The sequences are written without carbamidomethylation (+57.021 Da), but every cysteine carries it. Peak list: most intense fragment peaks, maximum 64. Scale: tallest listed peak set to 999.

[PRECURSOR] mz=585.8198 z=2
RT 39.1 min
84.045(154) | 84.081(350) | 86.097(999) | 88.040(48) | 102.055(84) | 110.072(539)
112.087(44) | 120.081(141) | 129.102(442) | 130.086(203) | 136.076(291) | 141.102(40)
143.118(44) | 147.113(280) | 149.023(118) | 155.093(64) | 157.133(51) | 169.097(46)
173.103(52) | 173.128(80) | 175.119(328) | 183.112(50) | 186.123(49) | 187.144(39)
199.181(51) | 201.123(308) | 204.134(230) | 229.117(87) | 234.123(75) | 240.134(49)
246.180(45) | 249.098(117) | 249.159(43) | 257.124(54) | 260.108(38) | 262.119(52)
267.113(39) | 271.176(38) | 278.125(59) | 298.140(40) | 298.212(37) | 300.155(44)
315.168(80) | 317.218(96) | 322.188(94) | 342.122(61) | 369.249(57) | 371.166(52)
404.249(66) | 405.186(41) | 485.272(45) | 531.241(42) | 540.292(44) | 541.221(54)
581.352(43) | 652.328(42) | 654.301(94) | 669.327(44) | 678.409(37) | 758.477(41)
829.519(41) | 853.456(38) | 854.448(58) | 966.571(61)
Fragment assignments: y1 +K (147.113) | y2 +G (204.134) | y3 +L (317.218) | y4 +S (404.249) | y8 (758.477) | y9 +A (829.519) | y10 +H (966.571) | b3 +M(+15.99)GH (342.122) | b6 +AGA (541.221) | b7 +I (654.301) | y1-18 (129.102) | y1-17 (130.086) | y2-18 (186.123) | b3-64 (278.125) | internal AII (298.212) | imm K-17 (84.081) | imm L/I (86.097) | imm H (110.072)
ID: M(+15.99)GHAGAIISLGK (0.99)
Modifications: oxidation on M1; Elemental formula: C50H87N15O15S; Mass error: +2.0 ppm; Explained intensity: 52%; Protein match: Succinate--CoA ligase [ADP/GDP-forming] subunit alpha, mitochondrial (G4VI16); Residues: 298-309; Taxon: Schistosoma mansoni

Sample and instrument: The biological material was derived from Schistosoma mansoni. Recorded for this sample: material: male posterior third (back end); time: adult, 45 days after mouse infection; sex: male. Peptides were generated by digestion with trypsin.